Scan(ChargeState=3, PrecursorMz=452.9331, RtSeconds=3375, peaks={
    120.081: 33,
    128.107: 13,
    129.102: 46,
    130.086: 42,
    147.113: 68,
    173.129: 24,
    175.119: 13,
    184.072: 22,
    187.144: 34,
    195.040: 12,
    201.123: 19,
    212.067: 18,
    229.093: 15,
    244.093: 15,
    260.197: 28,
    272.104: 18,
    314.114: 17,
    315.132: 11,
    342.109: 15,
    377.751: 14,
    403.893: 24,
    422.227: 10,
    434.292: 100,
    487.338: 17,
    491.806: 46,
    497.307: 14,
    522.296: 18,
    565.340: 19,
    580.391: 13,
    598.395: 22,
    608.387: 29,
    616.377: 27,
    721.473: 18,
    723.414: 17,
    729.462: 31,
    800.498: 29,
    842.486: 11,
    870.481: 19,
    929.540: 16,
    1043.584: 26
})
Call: VTINEAIEIAKR
Confidence: 0.60
Also possible: VTLNEAIEIAKR, 0.40
The I/L forms fit the peaks equally well.
Marked peaks for the leading candidate: 729.462 -> y6; 800.498 -> y7; 616.377 -> y5; 1043.584 -> y9; 173.129 -> a2; 201.123 -> b2; 522.296 -> y9^2; 487.338 -> y4; 929.540 -> y8; 175.119 -> y1; 315.132 -> int(NEA)

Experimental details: Digestion enzyme: trypsin. Fragmentation by HCD; spectra measured on Orbitrap Exploris 480.